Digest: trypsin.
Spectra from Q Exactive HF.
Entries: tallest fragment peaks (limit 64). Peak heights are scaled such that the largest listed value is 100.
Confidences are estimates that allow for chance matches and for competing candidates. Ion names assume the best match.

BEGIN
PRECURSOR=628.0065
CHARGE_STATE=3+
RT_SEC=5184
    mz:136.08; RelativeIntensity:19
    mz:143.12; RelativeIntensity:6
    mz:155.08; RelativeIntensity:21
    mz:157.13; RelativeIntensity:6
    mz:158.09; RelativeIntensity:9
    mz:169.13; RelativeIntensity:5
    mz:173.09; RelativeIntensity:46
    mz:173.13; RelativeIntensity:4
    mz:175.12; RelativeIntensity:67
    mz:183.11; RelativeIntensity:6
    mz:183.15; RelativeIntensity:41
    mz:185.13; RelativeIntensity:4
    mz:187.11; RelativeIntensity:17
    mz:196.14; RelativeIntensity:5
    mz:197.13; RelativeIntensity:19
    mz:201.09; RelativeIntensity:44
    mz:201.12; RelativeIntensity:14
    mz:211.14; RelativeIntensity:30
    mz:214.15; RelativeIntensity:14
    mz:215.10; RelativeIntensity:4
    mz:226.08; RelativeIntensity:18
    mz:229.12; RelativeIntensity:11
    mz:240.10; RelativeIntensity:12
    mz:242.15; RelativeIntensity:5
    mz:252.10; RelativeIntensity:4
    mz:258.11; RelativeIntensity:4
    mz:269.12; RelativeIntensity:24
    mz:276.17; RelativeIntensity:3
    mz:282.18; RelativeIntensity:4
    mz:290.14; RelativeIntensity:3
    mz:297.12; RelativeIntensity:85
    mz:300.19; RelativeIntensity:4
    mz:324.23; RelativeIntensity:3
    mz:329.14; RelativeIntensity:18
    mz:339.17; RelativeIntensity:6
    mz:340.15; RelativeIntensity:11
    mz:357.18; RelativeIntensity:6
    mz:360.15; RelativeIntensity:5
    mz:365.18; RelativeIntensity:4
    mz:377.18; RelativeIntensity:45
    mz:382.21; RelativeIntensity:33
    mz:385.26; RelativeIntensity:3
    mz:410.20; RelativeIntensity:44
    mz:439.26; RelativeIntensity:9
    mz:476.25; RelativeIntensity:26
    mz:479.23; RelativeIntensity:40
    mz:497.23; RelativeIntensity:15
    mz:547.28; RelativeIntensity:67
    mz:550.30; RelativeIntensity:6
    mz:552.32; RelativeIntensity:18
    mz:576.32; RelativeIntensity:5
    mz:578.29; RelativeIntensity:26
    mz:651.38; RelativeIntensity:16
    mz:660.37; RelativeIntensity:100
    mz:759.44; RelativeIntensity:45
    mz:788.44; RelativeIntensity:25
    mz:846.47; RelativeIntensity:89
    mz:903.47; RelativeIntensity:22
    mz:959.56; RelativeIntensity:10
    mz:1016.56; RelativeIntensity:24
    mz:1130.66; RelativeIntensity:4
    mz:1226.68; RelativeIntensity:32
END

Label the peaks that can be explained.
175.12 y1 +R; 276.17 y2 +T; 552.32 y4 +YI; 651.38 y5 +V; 788.44 y6 +H; 903.47 y7 +D; 1016.56 y8 +L; 1226.68 y10 +PI; 201.09 b2 +AE; 329.14 b3 +Q; 158.09 y1-NH3; 173.09 a2; 324.23 int PIL; 357.18 int QLD; 439.26 int PILD; 576.32 int PILDH; 136.08 imm(Y)

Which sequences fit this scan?
AEQLDVPILDHVYITR
Conf.: near certain

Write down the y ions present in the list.
y1, y2, y4, y5, y6, y7, y8 and y10.